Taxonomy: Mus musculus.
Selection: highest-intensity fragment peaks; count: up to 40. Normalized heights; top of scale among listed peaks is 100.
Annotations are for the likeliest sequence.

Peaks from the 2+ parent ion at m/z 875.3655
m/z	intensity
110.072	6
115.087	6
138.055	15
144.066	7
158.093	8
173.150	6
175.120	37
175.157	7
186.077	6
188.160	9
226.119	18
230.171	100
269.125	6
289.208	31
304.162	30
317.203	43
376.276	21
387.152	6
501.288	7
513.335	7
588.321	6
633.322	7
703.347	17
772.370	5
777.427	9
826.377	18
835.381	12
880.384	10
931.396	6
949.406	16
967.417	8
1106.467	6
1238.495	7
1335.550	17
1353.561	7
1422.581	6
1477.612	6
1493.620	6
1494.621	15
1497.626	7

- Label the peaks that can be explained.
  y1 +R = 175.120; y2 +E = 304.162; y5 +SLE = 633.322; y7 +SC(cam) = 880.384; b1 +(tmt)-S = 317.203; b3 +PS = 501.288; b4 +S = 588.321; b5 +D = 703.347; y1-NH3 = 158.093; y8-H3PO4 = 949.406; y11-H3PO4 = 1238.495; y12-H3PO4 = 1335.550; b6-H3PO4 = 772.370; b9-H3PO4 = 1106.467; a1 = 289.208; precursor-H3PO4++ = 826.377; internal-PSSD = 387.152; cleaved tag = 230.171

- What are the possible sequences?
  (tmt)-SPSSDS(ph)SC(cam)SLEER 0.95

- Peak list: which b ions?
  b1, b3, b4 and b5.

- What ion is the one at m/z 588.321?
  The ion observed at m/z 588.321 is b4. It represents the first 4 residues (SPSS), charge 1+.

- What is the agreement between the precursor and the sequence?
  The calculated m/z comes out at 875.3636, for an error of +2.1 ppm.

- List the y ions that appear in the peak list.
  y1, y2, y5 and y7.